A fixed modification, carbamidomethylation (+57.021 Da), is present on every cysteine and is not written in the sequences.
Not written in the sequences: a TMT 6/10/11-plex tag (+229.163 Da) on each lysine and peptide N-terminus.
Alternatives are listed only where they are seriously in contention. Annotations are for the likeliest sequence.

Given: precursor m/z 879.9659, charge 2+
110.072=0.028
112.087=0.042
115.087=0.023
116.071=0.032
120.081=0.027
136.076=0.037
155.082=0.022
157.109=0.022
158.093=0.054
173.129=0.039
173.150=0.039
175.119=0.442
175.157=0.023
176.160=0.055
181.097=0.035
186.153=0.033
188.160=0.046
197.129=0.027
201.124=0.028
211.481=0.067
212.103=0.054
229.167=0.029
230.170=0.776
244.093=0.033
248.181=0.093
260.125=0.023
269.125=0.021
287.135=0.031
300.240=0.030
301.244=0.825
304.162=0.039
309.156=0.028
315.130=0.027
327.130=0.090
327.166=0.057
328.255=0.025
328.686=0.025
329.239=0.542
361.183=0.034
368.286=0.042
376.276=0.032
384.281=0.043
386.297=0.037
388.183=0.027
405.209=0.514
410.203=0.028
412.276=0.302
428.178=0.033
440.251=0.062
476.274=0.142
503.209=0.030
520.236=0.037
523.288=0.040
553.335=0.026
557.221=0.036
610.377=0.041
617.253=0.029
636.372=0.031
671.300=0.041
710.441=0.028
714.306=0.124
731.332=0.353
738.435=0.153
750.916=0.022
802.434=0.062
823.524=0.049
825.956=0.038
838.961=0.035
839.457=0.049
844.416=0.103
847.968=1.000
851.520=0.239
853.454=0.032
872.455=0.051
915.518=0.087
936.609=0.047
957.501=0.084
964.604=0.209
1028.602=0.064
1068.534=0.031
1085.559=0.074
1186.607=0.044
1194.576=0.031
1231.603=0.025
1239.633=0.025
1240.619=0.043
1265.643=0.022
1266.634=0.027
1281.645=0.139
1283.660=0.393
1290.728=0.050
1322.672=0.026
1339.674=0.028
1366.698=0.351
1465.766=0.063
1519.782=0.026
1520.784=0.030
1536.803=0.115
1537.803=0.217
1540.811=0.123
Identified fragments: y1 = 175.119; y2 = 304.162; y3 = 405.209; y4 = 520.236; y6 = 731.332; y7 = 844.416; y8 = 957.501; y9 = 1085.559; y10 = 1186.607; y11 = 1283.660; b1 = 329.239; b2 = 476.274; b5 = 802.434; b6 = 915.518; b7 = 1028.602; y1-H2O = 157.109; y1-NH3 = 158.093; y2-NH3 = 287.135; y3-NH3 = 388.183; y4-NH3 = 503.209; y5-NH3 = 617.253; y6-NH3 = 714.306; y9-NH3 = 1068.534; y11-H2O = 1265.643; y11-NH3 = 1266.634; y12-CH4SO = 1366.698; b2-CH4SO = 412.276; b4-CH4SO = 610.377; b5-CH4SO = 738.435; b6-CH4SO = 851.520; b7-CH4SO = 964.604; b10-CH4SO = 1290.728; a1 = 301.244; prec-CH4SO²⁺ = 847.968; PN internal = 212.103; PTQ-H2O internal = 309.156; PND internal = 327.130; PTQ internal = 327.166; PNDT internal = 428.178; PTQL internal = 440.251; PTQLI internal = 553.335; PNDTE internal = 557.221; imm R-NH3 = 112.087; cleaved tag = 230.170
ID: VM[Oxidation]PTQLIPNDTER
Assignment confidence: high
Chemical formula: C72[13C]4H128N19[15N]O25S | Precursor error: -0.7 ppm | Explained intensity: 76% | Cleavages seen: 11 of 12 | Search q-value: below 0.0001 | Order not shown by the fragments: P8-N9

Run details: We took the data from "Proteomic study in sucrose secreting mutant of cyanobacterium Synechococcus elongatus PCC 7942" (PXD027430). In terms of species, the sample is from Synechococcus elongatus PCC 7942 = FACHB-805. Conditions of this sample: strain: PCC 7942. Digestion: trypsin. Instrument of acquisition: Q Exactive HF.